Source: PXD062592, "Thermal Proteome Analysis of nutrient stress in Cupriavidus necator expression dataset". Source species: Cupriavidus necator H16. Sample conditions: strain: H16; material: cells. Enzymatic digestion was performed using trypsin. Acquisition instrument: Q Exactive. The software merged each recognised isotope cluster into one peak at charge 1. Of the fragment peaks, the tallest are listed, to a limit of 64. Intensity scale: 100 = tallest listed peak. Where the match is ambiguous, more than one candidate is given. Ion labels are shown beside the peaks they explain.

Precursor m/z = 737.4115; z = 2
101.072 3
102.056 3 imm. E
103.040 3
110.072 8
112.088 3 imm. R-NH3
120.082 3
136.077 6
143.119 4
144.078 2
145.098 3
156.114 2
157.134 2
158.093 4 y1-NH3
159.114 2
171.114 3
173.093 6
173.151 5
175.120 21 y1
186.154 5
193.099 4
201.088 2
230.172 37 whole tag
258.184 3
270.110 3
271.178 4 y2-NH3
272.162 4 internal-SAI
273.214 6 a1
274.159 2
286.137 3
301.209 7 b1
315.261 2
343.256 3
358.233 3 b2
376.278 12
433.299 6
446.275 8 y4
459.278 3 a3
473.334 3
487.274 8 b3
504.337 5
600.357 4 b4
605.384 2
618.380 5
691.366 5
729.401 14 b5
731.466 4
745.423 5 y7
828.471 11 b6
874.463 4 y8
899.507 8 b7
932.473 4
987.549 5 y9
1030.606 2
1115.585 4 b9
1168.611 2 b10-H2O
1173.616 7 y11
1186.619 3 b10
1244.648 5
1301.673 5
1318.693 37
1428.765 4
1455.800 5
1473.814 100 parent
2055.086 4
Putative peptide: [TMT6plex]-AGEIEVAESAIR
Probability: 99%
Not ruled out: none close
Molecular formula: C60[13C]4H109N16[15N]O22
Calculated mass: 1472.8038 Da
Precursor mass error: +3.2 ppm
Share of listed intensity explained: 60%
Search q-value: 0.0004
Protein: Lon protease (lon, Q0KBK2)
Species: Cupriavidus necator